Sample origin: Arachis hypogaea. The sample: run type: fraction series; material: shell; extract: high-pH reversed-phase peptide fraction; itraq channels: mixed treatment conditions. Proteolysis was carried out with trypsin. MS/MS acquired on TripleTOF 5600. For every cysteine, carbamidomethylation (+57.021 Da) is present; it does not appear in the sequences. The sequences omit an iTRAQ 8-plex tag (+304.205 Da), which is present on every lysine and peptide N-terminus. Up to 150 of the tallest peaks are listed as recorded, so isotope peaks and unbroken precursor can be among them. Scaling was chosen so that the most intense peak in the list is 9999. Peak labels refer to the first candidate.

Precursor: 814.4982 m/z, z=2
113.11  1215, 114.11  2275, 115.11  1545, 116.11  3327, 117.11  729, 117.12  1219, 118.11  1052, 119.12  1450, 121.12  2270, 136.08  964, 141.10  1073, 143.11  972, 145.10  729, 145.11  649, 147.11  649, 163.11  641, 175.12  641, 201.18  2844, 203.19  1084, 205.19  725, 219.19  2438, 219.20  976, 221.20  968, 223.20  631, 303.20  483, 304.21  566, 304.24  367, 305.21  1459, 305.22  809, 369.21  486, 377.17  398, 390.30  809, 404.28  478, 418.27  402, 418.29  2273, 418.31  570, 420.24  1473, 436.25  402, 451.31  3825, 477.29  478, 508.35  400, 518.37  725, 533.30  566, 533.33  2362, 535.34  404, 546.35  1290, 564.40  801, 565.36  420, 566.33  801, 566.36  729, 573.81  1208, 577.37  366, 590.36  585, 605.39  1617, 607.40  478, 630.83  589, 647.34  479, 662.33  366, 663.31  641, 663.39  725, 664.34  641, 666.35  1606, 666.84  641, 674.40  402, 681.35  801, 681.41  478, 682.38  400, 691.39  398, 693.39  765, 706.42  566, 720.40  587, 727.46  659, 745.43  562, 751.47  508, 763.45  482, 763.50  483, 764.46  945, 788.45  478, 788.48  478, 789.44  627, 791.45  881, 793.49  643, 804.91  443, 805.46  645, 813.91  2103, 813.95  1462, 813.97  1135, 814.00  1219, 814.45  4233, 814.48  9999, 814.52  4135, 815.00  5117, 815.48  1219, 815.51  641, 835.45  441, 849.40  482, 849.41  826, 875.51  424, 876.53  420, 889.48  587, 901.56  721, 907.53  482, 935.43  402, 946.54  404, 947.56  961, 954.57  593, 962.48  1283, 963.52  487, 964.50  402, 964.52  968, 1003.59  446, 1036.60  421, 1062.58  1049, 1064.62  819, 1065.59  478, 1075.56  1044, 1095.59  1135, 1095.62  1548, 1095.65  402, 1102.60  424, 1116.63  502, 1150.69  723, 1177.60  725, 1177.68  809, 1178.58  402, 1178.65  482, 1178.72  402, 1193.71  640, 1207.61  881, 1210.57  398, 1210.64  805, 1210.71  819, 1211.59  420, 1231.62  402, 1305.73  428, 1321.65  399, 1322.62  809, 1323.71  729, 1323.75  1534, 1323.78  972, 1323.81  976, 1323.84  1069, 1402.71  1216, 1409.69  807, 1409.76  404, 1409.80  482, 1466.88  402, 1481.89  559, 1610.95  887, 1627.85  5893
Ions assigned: 451.31 (y1 +K), 564.40 (y2 +L), 727.46 (y3 +Y), 1210.71 (y8), 418.29 (b1 +L), 546.35 (b2 +Q), 788.45 (b5 +GAN), 901.56 (b6 +L), 1064.62 (b7 +Y), 1177.68 (b8 +L), 390.30 (a1), 518.37 (a2), 1036.60 (a7), 136.08 (imm Y), 305.21 (whole tag), 113.11 (tag reporter), 114.11 (tag reporter), 115.11 (tag reporter), 116.11 (tag reporter), 117.11 (tag reporter), 117.12 (tag reporter), 118.11 (tag reporter), 119.12 (tag reporter), 121.12 (tag reporter)
Plausible peptides:
1) LQGANLYLK - confident
Modifications: only the fixed ones | Chemical formula: C61[13C]14H126N18[15N]2O19 | Explained intensity: 21% | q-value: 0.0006 | Precursor neutral mass: 1626.982 Da